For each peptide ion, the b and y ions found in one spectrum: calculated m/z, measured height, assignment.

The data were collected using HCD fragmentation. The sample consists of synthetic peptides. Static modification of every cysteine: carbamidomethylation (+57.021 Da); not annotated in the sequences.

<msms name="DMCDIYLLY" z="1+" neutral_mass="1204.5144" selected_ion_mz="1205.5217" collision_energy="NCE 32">
<masses>182.081 247.075 295.165 407.105 522.132 635.216 798.280 911.364</masses>
<heights>0.014 0.192 0.095 0.626 1.000 0.461 0.264 0.068</heights>
<label>"y(1)" "b(2)" "y(2)" "b(3)" "b(4)" "b(5)" "b(6)" "b(7)"</label>
</msms>

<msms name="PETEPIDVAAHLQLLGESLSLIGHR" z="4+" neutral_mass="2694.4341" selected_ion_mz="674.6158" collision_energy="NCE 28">
<masses>175.119 227.103 328.150 341.703 369.199 398.245 441.761 457.193 482.283 558.321 595.367 637.325 638.702 682.399 701.354 747.090 757.896 768.449 782.357 795.484 814.438 823.787 842.949 907.470 950.986 1068.580</masses>
<heights>0.073 0.470 0.135 0.170 0.574 0.097 0.173 0.229 0.619 0.135 0.189 0.083 0.202 0.766 0.286 1.000 0.268 0.124 0.092 0.139 0.272 0.260 0.115 0.342 0.324 0.154</heights>
<label>"y(1)" "b(2)" "b(3)" "y(6)(2+)" "y(3)" "y(7)(2+)" "y(8)(2+)" "b(4)" "y(4)" "y(15)(3+)" "y(5)" "b(12)(2+)" "y(18)(3+)" "y(6)" "b(13)(2+)" "y(21)(3+)" "b(14)(2+)" "y(14)(2+)" "b(7)" "y(7)" "b(15)(2+)" "y(23)(3+)" "b(16)(2+)" "b(17)(2+)" "b(18)(2+)" "y(10)"</label>
</msms>

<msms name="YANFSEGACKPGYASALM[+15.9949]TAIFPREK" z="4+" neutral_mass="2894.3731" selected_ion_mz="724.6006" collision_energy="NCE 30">
<masses>147.113 235.108 338.692 349.151 430.753 481.277 496.219 529.309 554.795 611.337 676.378 686.017 728.703 771.717 789.462 800.728 835.932 849.751 860.499 884.459 894.406 911.444 961.547 1028.521 1092.551 1108.582 1221.666</masses>
<heights>0.284 1.000 0.108 0.674 0.100 0.114 0.114 0.735 0.221 0.235 0.990 0.101 0.268 0.178 0.884 0.382 0.109 0.201 0.492 0.709 0.133 0.173 0.622 0.215 0.520 0.371 0.130</heights>
<label>"y(1)" "b(2)" "y(5)(2+)" "b(3)" "y(7)(2+)" "y(8)(2+)" "b(4)" "y(4)" "y(9)(2+)" "y(10)(2+)" "y(5)" "y(18)(3+)" "y(20)(3+)" "y(21)(3+)" "y(6)" "y(22)(3+)" "y(15)(2+)" "y(23)(3+)" "y(7)" "y(16)(2+)" "b(17)(2+)" "y(25)(3+)" "y(8)" "y(18)(2+)" "y(20)(2+)" "y(9)" "y(10)"</label>
</msms>

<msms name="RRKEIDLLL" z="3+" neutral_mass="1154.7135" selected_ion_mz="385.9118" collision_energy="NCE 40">
<masses>132.102 157.108 221.156 245.186 285.677 313.210 342.219 399.733 441.304 456.275 512.817 570.347 683.431 798.458 911.542</masses>
<heights>0.224 0.007 0.043 0.010 0.109 0.015 0.043 1.000 0.008 0.093 0.014 0.008 0.008 0.035 0.006</heights>
<label>"y(1)" "b(2)(2+)" "b(3)(2+)" "y(2)" "b(4)(2+)" "b(2)" "b(5)(2+)" "b(6)(2+)" "b(3)" "b(7)(2+)" "b(8)(2+)" "b(4)" "b(5)" "b(6)" "b(7)"</label>
</msms>

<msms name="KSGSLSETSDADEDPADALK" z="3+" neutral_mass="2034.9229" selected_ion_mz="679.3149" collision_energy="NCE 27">
<masses>147.113 216.134 260.197 273.156 307.679 331.234 345.177 360.188 365.193 395.701 429.714 439.217 446.261 473.272 487.227 496.730 517.298 522.746 532.249 560.304 580.259 589.762 614.351 623.775 654.284 674.299 689.346 711.797 729.378 790.394 853.355 858.420 877.426 888.874 945.416 973.447 992.453 1044.484 1063.490 1159.511 1178.517 1246.543 1307.560 1347.591 1422.587</masses>
<heights>0.094 0.022 0.064 0.009 0.257 0.099 0.026 0.026 0.031 0.054 0.015 0.022 0.057 0.177 0.041 0.150 0.049 0.036 0.072 0.100 0.009 0.122 1.000 0.018 0.058 0.015 0.289 0.051 0.547 0.207 0.025 0.339 0.137 0.023 0.009 0.478 0.310 0.145 0.150 0.092 0.126 0.036 0.019 0.006 0.062</heights>
<label>"y(1)" "b(2)" "y(2)" "b(3)" "y(6)(2+)" "y(3)" "b(7)(2+)" "b(4)" "y(7)(2+)" "b(8)(2+)" "y(8)(2+)" "b(9)(2+)" "y(4)" "b(5)" "y(9)(2+)" "b(10)(2+)" "y(5)" "y(10)(2+)" "b(11)(2+)" "b(6)" "y(11)(2+)" "b(12)(2+)" "y(6)" "y(12)(2+)" "b(13)(2+)" "y(13)(2+)" "b(7)" "b(14)(2+)" "y(7)" "b(8)" "b(17)(2+)" "y(8)" "b(9)" "b(18)(2+)" "b(19)(2+)" "y(9)" "b(10)" "y(10)" "b(11)" "y(11)" "b(12)" "y(12)" "b(13)" "y(13)" "b(14)"</label>
</msms>

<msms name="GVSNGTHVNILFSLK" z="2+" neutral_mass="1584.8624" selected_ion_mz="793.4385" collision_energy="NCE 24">
<masses>147.113 157.097 244.129 260.197 347.229 415.194 494.297 516.241 535.821 546.793 607.381 614.856 620.328 653.300 663.844 671.878 715.394 720.386 720.465 752.369 764.928 834.508 866.411 933.577 979.496 1070.636 1092.580 1171.683 1228.705 1239.648 1326.680 1342.748 1429.780 1439.764</masses>
<heights>0.161 0.071 0.037 0.114 0.252 0.026 0.222 0.039 0.070 0.036 0.157 0.183 0.039 0.145 0.072 0.278 1.000 0.023 0.037 0.200 0.050 0.327 0.071 0.236 0.168 0.356 0.231 0.108 0.140 0.226 0.129 0.046 0.040 0.097</heights>
<label>"y(1)" "b(2)" "b(3)" "y(2)" "y(3)" "b(5)" "y(4)" "b(6)" "y(9)(2+)" "b(11)(2+)" "y(5)" "y(11)(2+)" "b(12)(2+)" "b(7)" "b(13)(2+)" "y(12)(2+)" "y(13)(2+)" "b(14)(2+)" "y(6)" "b(8)" "y(14)(2+)" "y(7)" "b(9)" "y(8)" "b(10)" "y(9)" "b(11)" "y(10)" "y(11)" "b(12)" "b(13)" "y(12)" "y(13)" "b(14)"</label>
</msms>

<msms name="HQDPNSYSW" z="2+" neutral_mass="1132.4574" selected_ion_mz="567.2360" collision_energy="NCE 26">
<masses>205.097 266.125 292.129 340.143 381.152 421.675 455.193 465.191 542.225 592.247 679.279 753.320 842.343 929.375</masses>
<heights>0.741 0.067 1.000 0.067 0.165 0.038 0.044 0.132 0.017 0.134 0.359 0.021 0.772 0.810</heights>
<label>"y(1)" "b(2)" "y(2)" "b(6)(2+)" "b(3)" "b(7)(2+)" "y(3)" "b(8)(2+)" "y(4)" "b(5)" "b(6)" "y(6)" "b(7)" "b(8)"</label>
</msms>

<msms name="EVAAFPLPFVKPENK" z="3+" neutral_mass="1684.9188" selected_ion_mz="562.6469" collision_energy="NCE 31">
<masses>147.113 229.118 244.129 261.156 300.155 371.193 431.245 479.771 487.251 518.261 536.313 584.840 615.346 658.374 693.893 714.414 729.411 861.483 958.536 1071.620 1168.672</masses>
<heights>0.020 0.139 0.010 0.102 0.051 0.024 0.027 1.000 0.216 0.021 0.108 0.416 0.109 0.286 0.038 0.092 0.089 0.075 0.783 0.068 0.126</heights>
<label>"y(1)" "b(2)" "y(4)(2+)" "y(2)" "b(3)" "b(4)" "y(7)(2+)" "y(8)(2+)" "y(4)" "b(5)" "y(9)(2+)" "y(10)(2+)" "y(5)" "y(11)(2+)" "y(12)(2+)" "y(6)" "y(13)(2+)" "y(7)" "y(8)" "y(9)" "y(10)"</label>
</msms>

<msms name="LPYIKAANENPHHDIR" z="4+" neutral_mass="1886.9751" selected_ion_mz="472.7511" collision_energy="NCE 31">
<masses>175.119 211.144 270.648 288.203 339.178 374.207 387.704 403.230 444.725 467.904 505.599 509.247 534.267 540.289 559.953 566.268 592.304 601.787 637.305 677.348 701.353 757.895 774.401 839.426 888.443 1017.486</masses>
<heights>0.130 0.069 0.155 1.000 0.088 0.115 0.122 0.152 0.616 0.179 0.153 0.037 0.020 0.237 0.271 0.117 0.314 0.190 0.395 0.078 0.449 0.163 0.242 0.076 0.075 0.036</heights>
<label>"y(1)" "b(2)" "y(4)(2+)" "y(2)" "y(5)(2+)" "b(3)" "y(6)(2+)" "y(3)" "y(7)(2+)" "y(12)(3+)" "y(13)(3+)" "y(8)(2+)" "b(14)(3+)" "y(4)" "y(14)(3+)" "y(9)(2+)" "y(15)(3+)" "y(10)(2+)" "y(11)(2+)" "y(5)" "y(12)(2+)" "y(13)(2+)" "y(6)" "y(14)(2+)" "y(7)" "y(8)"</label>
</msms>

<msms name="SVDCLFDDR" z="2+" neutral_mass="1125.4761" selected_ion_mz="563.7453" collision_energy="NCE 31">
<masses>175.119 187.108 290.146 302.135 405.173 413.182 462.165 470.695 520.229 552.241 575.249 665.325 825.356 940.383 1039.451</masses>
<heights>0.157 0.318 0.334 0.106 0.130 0.030 0.028 0.012 0.007 0.429 0.008 0.338 0.304 1.000 0.008</heights>
<label>"y(1)" "b(2)" "y(2)" "b(3)" "y(3)" "y(6)(2+)" "b(4)" "y(7)(2+)" "y(8)(2+)" "y(4)" "b(5)" "y(5)" "y(6)" "y(7)" "y(8)"</label>
</msms>

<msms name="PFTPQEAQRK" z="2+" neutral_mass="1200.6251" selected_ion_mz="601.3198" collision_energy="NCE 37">
<masses>147.113 245.128 346.176 428.735 479.259 502.310 631.352 759.411 856.464 957.511 1104.580</masses>
<heights>0.040 0.655 0.176 0.207 0.066 0.135 0.151 0.121 1.000 0.219 0.129</heights>
<label>"y(1)" "b(2)" "b(3)" "y(7)(2+)" "y(8)(2+)" "y(4)" "y(5)" "y(6)" "y(7)" "y(8)" "y(9)"</label>
</msms>

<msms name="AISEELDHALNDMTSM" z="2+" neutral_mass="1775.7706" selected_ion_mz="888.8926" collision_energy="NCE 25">
<masses>150.058 185.128 237.090 272.160 338.138 401.203 469.179 530.246 540.272 584.205 597.293 643.330 654.807 698.248 720.327 758.357 770.851 814.367 895.416 966.453 1079.537 1134.455 1193.580 1247.539 1308.607 1376.582 1439.647 1505.625 1540.695</masses>
<heights>0.179 0.140 0.930 0.076 0.519 0.033 0.118 0.102 0.029 0.042 0.032 0.096 1.000 0.127 0.106 0.035 0.502 0.138 0.153 0.238 0.737 0.044 0.316 0.032 0.574 0.037 0.630 0.030 0.238</heights>
<label>"y(1)" "b(2)" "y(2)" "b(3)" "y(3)" "b(4)" "y(4)" "b(5)" "b(10)(2+)" "y(5)" "b(11)(2+)" "b(6)" "b(12)(2+)" "y(6)" "b(13)(2+)" "b(7)" "b(14)(2+)" "b(15)(2+)" "b(8)" "b(9)" "b(10)" "y(10)" "b(11)" "y(11)" "b(12)" "y(12)" "b(13)" "y(13)" "b(14)"</label>
</msms>